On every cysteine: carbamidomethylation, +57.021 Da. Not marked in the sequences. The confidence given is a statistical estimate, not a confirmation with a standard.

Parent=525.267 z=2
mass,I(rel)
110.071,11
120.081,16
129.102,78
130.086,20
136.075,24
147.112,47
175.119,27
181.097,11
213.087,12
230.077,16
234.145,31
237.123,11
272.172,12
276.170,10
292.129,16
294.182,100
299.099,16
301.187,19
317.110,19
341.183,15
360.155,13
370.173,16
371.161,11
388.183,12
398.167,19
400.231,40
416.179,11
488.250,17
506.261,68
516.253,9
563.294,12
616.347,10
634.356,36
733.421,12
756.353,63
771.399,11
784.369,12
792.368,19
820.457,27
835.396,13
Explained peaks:
120.081 → Imm-F
129.102 → y1-H2O
130.086 → y1-NH3
147.112 → y1
213.087 → internal PD
230.077 → b3
276.170 → y2-H2O
294.182 → y2
299.099 → b4-H2O
317.110 → b4
341.183 → internal KPD
360.155 → internal PDF
388.183 → a5
398.167 → b5-H2O
416.179 → b5
488.250 → y4-H2O
506.261 → y4
616.347 → y5-H2O
634.356 → y5
733.421 → y6
756.353 → b8
820.457 → y7
Sequence: GGDSVKPDFK (confidence 99%)
Modified residues: none; Chemical formula: C46H72N12O16; Share of listed intensity explained: 68%; Bond coverage: 6 of 9; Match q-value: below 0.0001; Measured neutral mass: 1048.519 Da

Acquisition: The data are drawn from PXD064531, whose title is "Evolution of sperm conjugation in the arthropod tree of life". Digest: trypsin. These spectra were measured on Orbitrap Fusion Lumos.